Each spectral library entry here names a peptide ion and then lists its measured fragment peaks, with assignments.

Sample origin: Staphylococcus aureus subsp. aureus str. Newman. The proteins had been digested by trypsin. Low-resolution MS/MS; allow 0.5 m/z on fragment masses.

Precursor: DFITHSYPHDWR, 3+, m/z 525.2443
[176.11,109]
[235.07,168] a2
[249.15,92]
[263.14,110] b2
[319.23,105]
[355.59,246] y5 2+
[361.16,276] y2
[405.16,91]
[406.25,103]
[418.38,154]
[424.23,137]
[434.28,126]
[438.04,352] y10 3+
[487.02,267] y11 3+
[490.37,190]
[497.38,284]
[507.25,604]
[508.15,258]
[516.37,1000]
[517.42,253]
[549.39,341] y8 2+
[591.00,111] y9-H2O 2+
[599.93,499] y9 2+
[604.36,129]
[607.46,348] b10 2+
[616.51,359]
[617.48,313]
[656.34,370] y10 2+
[657.12,166]
[673.35,179]
[674.59,109]
[710.41,147] y5
[729.58,127]
[730.64,313]
[800.57,477]
[801.54,782]
[849.76,86]
[850.45,163]
[902.67,117]
[960.76,81]
Assignment confidence: near certain, 99%

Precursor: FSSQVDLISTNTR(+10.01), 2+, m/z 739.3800
[450.22,55] b4
[501.31,157] y4
[528.36,55]
[531.21,72] b5-H2O
[549.35,128] b5
[570.24,70]
[587.09,160]
[588.36,1000] y5
[604.50,76]
[613.38,170] y11-H2O 2+
[622.46,78] y11 2+
[637.59,69]
[638.48,103]
[664.37,67] b6
[682.75,105]
[701.48,508] y6
[712.71,103]
[721.26,468]
[722.19,170]
[727.36,185]
[729.88,210]
[730.50,358] parent-H2O 2+
[777.52,210] b7
[813.65,60]
[814.69,226] y7
[837.49,61]
[854.62,57]
[866.05,52]
[871.78,64]
[872.62,144] b8-H2O
[890.53,410] b8
[928.86,85]
[929.62,664] y8
[977.75,59] b9
[979.53,85]
[1028.67,229] y9
[1097.80,89]
[1156.84,57] y10
[1228.72,108]
[1229.76,57]
Assignment confidence: near certain, 99%

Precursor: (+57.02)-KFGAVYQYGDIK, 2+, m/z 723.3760
[260.18,237] y2
[316.25,73] b2-NH3
[375.33,71] y3
[432.23,149] y4
[444.30,71] b4-NH3
[515.53,101]
[532.43,81] a5
[560.35,233] b5
[595.49,157] y5
[606.42,86]
[630.88,73] y11 2+
[686.27,241]
[687.14,160]
[688.27,379]
[692.44,255]
[701.17,334]
[705.51,325]
[706.45,273]
[714.22,380] parent-H2O 2+
[747.58,82]
[751.58,82]
[788.52,95]
[851.52,136] b7
[860.81,70]
[886.48,615] y7
[887.53,168] y7 isotope
[985.60,409] y8
[986.63,153] y8 isotope
[988.76,69]
[1014.61,93] b8
[1056.68,159] y9
[1112.76,75]
[1113.65,1000] y10
[1114.69,301] y10 isotope
[1186.65,990] b10
[1187.66,221] b10 isotope
[1193.71,84]
[1260.70,969] y11
[1261.77,302] y11 isotope
[1299.87,236]
Assignment confidence: very likely, 85%

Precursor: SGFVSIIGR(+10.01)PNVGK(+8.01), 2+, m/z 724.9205
[292.06,154]
[391.26,71] b4
[474.29,252]
[494.44,67]
[522.36,309] y5
[529.75,195]
[551.66,75]
[573.29,218] b6-H2O
[578.80,74]
[579.60,199] y11 2+
[587.53,75]
[591.40,97] b6
[609.43,161]
[653.09,105] y12 2+
[659.89,138]
[688.55,161] y6
[706.59,253]
[707.58,150]
[712.70,127]
[715.73,715] parent-H2O 2+
[716.52,163]
[744.56,159]
[745.56,1000] y7
[746.65,74] y7 isotope
[840.58,80] y8-H2O
[857.59,131]
[858.63,993] y8
[859.64,142] y8 isotope
[927.64,456] b9
[928.62,103] b9 isotope
[970.73,70]
[971.69,341] y9
[1057.68,103]
[1058.72,614] y10
[1059.66,122] y10 isotope
[1157.88,79] y11
[1172.76,67]
[1237.81,195] b12
[1238.79,70] b12 isotope
[1294.91,74] b13
Assignment confidence: near certain, 99%

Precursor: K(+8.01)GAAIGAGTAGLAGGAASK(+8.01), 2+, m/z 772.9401
[313.15,106] y3
[336.15,76] b4
[409.31,84]
[421.27,105] a5
[449.26,232] b5
[458.21,120]
[459.24,106]
[498.32,155] y6
[506.40,65] b6
[560.35,73] b7-NH3
[569.30,184] y7
[577.37,121] b7
[607.69,66]
[626.51,86]
[682.40,67] y8
[728.54,90]
[737.49,74]
[739.41,192] y9
[740.75,67]
[754.50,485]
[755.44,199]
[763.74,421] parent-H2O 2+
[764.55,80]
[810.37,188] y10
[863.52,68] b11
[911.54,131] y11
[912.54,90] y11 isotope
[967.92,65]
[968.60,470] y12
[976.66,128] b12
[1039.58,191] y13
[1047.65,154] b13
[1095.83,96]
[1096.65,1000] y14
[1097.63,162] y14 isotope
[1209.80,224] y15
[1232.62,119] b16
[1303.69,115] b17
[1390.68,77]
[1408.83,149] y18
Assignment confidence: near certain, 99%

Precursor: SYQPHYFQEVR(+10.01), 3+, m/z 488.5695
[160.15,18]
[178.13,23]
[223.05,326] a2
[251.09,109] b2
[284.21,30] y2
[314.20,25]
[379.24,31] b3
[382.38,25]
[399.28,93]
[405.33,34]
[409.61,56]
[410.23,80]
[431.50,51]
[470.32,50]
[471.04,107]
[476.68,95]
[479.45,294]
[494.80,140] y7 2+
[524.65,87]
[534.25,71]
[541.31,39] y4
[543.27,1000] y8 2+
[589.49,46]
[590.93,39] b9 2+
[598.59,929] y9-H2O 2+
[599.36,122]
[600.87,20]
[607.35,971] y9 2+
[646.58,24]
[656.41,32]
[671.42,28] y5-NH3
[672.30,23]
[673.44,17]
[688.21,23] y5
[689.02,67] y10 2+
[819.53,63]
[820.64,17]
[821.57,16]
[822.49,15]
[851.69,28]
Assignment confidence: near certain, 99%